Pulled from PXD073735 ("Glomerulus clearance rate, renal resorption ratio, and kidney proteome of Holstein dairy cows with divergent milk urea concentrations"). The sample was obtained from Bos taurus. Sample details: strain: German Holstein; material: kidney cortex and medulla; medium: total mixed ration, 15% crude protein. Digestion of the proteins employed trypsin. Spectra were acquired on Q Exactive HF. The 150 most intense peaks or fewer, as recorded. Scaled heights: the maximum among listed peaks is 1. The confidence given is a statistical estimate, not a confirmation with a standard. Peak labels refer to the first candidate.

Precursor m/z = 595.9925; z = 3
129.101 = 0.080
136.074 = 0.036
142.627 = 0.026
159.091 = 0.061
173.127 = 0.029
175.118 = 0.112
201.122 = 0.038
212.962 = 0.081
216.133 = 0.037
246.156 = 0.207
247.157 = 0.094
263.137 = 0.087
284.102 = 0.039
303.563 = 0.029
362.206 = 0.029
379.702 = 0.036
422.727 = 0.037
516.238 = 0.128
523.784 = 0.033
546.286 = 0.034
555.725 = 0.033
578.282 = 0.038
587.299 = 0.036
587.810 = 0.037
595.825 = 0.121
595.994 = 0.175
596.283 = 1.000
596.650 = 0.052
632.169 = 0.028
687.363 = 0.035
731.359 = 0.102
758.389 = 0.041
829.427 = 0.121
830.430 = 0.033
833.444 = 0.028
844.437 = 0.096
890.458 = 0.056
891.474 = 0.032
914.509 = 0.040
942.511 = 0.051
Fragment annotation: y1 at 175.118; y4 at 516.238; y6 at 731.359; y7 at 844.437; y7 2+ at 422.727; b6 at 687.363; b7 at 758.389; b7 2+ at 379.702; b8 at 829.427; b9 at 942.511; b8 M+1 at 830.430
Likeliest peptide: RLC(pam)AATAAILSKPEDR, probability 90%
Elemental formula: C75H132N24O24S | Cleavages seen: 7 of 15 | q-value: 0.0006 | Neutral mass: 1784.956 Da | Residues whose order the peaks leave open: R1-T6, S11-K12, P13-D15